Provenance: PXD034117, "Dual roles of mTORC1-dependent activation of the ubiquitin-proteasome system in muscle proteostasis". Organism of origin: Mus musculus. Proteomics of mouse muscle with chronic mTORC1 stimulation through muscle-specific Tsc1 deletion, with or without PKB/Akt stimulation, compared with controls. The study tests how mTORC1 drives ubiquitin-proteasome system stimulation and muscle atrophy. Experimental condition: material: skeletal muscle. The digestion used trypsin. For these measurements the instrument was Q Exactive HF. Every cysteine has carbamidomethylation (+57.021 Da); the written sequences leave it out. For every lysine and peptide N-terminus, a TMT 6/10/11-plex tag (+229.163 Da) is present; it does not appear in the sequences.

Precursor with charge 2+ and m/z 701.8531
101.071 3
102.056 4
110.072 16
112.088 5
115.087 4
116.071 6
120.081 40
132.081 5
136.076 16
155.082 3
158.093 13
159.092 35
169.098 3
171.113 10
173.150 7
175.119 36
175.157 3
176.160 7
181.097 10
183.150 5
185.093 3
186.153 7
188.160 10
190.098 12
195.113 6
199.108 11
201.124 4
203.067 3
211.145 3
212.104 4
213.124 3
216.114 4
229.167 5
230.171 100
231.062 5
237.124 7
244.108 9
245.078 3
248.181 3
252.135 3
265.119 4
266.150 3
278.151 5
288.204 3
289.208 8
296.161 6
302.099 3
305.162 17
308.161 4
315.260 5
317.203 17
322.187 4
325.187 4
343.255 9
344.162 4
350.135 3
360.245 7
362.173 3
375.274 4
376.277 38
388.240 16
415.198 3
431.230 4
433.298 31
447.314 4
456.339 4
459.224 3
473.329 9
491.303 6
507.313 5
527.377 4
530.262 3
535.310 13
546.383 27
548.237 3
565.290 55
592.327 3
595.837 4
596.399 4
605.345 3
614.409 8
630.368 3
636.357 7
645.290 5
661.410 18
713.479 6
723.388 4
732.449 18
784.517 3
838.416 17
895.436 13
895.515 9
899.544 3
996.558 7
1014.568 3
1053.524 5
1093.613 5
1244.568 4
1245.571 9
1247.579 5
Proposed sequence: SAFTSDGWFR
Estimated confidence: 0.99
Formula: C62[13C]4H92N15[15N]O18; Theoretical neutral mass: 1401.6880 Da; Error: +2.6 ppm; Share of listed intensity explained: 44%; Bond coverage: 9 of 9; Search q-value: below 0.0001; Source protein: Malonate--CoA ligase ACSF3, mitochondrial (Acsf3, Q3URE1); Residues: 443-452
Peak labels: 175.119 y1, 322.187 y2, 565.290 y4, 317.203 b1, 388.240 b2, 535.310 b3, 636.357 b4, 723.388 b5, 838.416 b6, 895.436 b7, 158.093 y1-NH3, 305.162 y2-NH3, 289.208 a1, 360.245 a2, 507.313 a3, 112.088 imm. R-NH3, 120.081 imm. F, 159.092 imm. W, 230.171 whole tag